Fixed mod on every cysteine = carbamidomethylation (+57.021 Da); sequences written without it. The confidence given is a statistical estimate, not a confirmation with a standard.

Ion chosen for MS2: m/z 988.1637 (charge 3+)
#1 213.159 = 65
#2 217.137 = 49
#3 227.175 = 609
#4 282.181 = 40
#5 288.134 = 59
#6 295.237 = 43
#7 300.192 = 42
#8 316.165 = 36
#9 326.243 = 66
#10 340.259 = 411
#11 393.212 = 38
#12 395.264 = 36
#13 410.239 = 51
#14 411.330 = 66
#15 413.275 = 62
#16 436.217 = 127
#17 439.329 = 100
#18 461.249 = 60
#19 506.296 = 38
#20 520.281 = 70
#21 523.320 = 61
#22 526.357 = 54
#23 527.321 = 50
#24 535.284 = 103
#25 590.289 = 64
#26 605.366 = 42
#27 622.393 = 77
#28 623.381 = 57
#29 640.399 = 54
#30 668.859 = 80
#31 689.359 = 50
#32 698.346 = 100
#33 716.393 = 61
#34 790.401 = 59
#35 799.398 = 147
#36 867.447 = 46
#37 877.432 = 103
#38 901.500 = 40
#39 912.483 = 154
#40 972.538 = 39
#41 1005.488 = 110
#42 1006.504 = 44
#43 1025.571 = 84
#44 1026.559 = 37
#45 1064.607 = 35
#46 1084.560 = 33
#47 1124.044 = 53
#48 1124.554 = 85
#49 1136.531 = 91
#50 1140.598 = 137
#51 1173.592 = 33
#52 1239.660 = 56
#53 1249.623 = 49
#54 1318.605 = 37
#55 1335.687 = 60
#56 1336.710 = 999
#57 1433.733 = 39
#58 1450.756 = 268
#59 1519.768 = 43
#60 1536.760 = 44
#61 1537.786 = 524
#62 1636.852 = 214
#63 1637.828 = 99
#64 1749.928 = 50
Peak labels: {"288.134": "b3-H2O", "461.249": "y4", "520.281": "b5", "590.289": "y5", "689.359": "y6", "716.393": "b7", "790.401": "y7", "877.432": "y8", "1005.488": "y9", "1026.559": "b11", "1124.044": "y22++", "1124.554": "y22++ isotope", "1136.531": "y10", "1173.592": "y23++", "1249.623": "y11"}
Top hit: ASFITPVPGGVGPMTVAMLMQSTVESAQR
Match confidence: fairly high
Modified residues: none | Chemical formula: C128H212N34O40S3 | Calculated mass: 2961.4762 Da | Bond coverage: 12 of 28 | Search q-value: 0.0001 | Measured neutral mass: 2961.469 Da | Residues whose order the peaks leave open: A1-T5, P8-V11, G12-M18, S26-R29
Further peaks fit a co-eluting peptide: LLIVSNPVDILTYMAWK, 2+, precursor 988.55. Ions: b2 227.175, b3 340.259, b4 439.329, b5 526.357, b6 640.399, y15 1749.928

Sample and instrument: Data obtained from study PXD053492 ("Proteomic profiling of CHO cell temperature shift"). The sample derives from Cricetulus griseus. Digestion of the proteins employed trypsin. Fragmentation by HCD; spectra measured on Orbitrap Eclipse.